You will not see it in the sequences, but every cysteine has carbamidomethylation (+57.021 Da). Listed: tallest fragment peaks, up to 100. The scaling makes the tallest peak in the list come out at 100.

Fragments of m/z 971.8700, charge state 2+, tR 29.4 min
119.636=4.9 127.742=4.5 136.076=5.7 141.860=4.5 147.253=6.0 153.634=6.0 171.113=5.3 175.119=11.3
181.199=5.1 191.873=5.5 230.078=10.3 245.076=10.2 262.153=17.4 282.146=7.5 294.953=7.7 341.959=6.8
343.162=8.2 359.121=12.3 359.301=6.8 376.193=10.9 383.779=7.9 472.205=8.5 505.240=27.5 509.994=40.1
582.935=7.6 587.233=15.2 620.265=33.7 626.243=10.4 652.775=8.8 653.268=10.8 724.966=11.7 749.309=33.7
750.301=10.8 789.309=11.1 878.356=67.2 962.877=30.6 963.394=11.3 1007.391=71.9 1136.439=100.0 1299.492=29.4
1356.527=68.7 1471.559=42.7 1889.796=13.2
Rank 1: LGGDEDGYEEEEDENSR
Confidence in the match: 99%
Modified residues: none
Precursor error: -4.8 ppm
Matched intensity: 77%
Species: Homo sapiens
Stretches of unproven order: L1-G2, G3-D4
Labelled peaks: y9 (1136.439); y8 (1007.391); y11 (1356.527); y7 (878.356); y12 (1471.559); y5 (620.265); y6 (749.309); parent-H2O++ (962.877); y10 (1299.492); y4 (505.240); y2 (262.153); b6 (587.233); DEN internal (359.121); y1 (175.119); b8-H2O (789.309); y3 (376.193); b7-H2O (626.243); GGD internal (230.078); DE internal (245.076); b5 (472.205); b4 (343.162); Y immonium (136.076); b2 (171.113)

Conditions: The origin of the sample is Homo sapiens. The protease used was trypsin. Fragmented by HCD.